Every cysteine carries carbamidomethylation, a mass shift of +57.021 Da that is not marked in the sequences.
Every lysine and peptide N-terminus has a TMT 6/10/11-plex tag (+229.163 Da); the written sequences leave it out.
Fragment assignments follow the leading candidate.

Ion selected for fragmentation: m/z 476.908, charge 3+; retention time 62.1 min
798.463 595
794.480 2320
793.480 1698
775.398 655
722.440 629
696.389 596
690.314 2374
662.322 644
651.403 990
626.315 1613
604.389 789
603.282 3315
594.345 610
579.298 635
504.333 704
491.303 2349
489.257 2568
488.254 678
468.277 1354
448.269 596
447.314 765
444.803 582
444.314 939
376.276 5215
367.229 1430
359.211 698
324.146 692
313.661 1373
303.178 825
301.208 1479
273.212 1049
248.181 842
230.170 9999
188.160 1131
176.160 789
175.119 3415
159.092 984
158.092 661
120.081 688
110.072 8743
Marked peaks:
110.07: Imm-H
158.09: y1-NH3
159.09: Imm-W
175.12: y1
230.17: tag ion
303.18: y2
313.66: y4++
324.15: int. HW
359.21: b1
488.25: b2
489.26: y3
603.28: b3
626.32: y4
662.32: a4
690.31: b4
ID: EEDSIHWQR, probability 99%
Monoisotopic mass: 1427.6996 Da
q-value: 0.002
Neutral mass: 1427.702 Da
Residues the ladder does not order: none

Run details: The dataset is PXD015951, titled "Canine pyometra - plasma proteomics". Sample species: Canis lupus familiaris. Recorded for this sample: material: blood plasma. Cleaved with trypsin. The instrument in this experiment was Q Exactive Plus.